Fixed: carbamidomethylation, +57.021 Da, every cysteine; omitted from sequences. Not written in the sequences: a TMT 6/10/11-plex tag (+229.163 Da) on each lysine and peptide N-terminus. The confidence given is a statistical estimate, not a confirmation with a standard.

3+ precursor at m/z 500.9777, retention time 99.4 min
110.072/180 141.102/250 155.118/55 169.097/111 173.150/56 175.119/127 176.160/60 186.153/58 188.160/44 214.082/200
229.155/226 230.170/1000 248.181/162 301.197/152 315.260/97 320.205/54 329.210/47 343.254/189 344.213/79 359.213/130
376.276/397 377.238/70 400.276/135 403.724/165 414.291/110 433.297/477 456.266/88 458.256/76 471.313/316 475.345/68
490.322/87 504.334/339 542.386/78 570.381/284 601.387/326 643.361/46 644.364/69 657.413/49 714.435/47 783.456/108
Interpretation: IAGVSGSVPAGK
Assignment confidence: very strong
Runners-up: -
PTMs: only the fixed ones
Calculated monoisotopic mass: 1499.9077 Da
Intensity explained: 65%
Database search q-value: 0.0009
Observed mass: 1499.911 Da
Fragment ions: internal-PA-CO (141.102), internal-PA (169.097), cleaved tag (230.170), y4^2 (301.197), a1 (315.260), b1 (343.254), y1 (376.276), b2 (414.291), y2 (433.297), b3 (471.313), y3 (504.334), a4 (542.386), b4 (570.381), y4 (601.387), b5 (657.413), b6 (714.435), b7-H2O (783.456)

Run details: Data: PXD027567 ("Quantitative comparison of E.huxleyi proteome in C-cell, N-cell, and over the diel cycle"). The sample was taken from Emiliania huxleyi. Protease: trypsin. For these measurements the instrument was Q Exactive HF and fragmentation was done by HCD.